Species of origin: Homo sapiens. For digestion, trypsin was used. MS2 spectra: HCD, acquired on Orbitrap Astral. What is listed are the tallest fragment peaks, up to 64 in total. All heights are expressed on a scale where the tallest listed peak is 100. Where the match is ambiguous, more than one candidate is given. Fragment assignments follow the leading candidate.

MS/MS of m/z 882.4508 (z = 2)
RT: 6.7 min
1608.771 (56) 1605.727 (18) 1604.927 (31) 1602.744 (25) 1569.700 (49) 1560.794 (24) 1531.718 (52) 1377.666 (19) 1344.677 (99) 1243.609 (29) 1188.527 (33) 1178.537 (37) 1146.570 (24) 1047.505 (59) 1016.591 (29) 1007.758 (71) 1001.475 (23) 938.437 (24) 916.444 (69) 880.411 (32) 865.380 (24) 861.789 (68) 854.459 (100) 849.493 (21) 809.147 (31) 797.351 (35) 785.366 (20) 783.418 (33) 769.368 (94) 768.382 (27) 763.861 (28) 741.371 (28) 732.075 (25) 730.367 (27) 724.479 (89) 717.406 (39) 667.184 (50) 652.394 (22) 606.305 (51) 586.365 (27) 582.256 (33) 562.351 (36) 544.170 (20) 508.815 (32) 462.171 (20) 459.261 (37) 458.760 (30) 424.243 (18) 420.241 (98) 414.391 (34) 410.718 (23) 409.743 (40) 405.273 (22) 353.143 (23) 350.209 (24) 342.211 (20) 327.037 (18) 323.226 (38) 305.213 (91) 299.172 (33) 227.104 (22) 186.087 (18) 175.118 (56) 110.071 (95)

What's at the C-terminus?
Arginine, symbol R.

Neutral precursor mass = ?
That works out to 1762.887 Da: (m/z − 1.00728) × 2.

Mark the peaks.
175.118 = y1, 586.365 = y5, 717.406 = y6, 1146.570 = y10, 1243.609 = y11, 1344.677 = y12, 420.241 = b1, 1047.505 = b7, 1178.537 = b8, 342.211 = y3-NH3, 1001.475 = y9-NH3, 299.172 = internal LNA, 305.213 = cleaved tag

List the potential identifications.
[+304.2071]-DTPQGEDMLNAIR, confident, 99%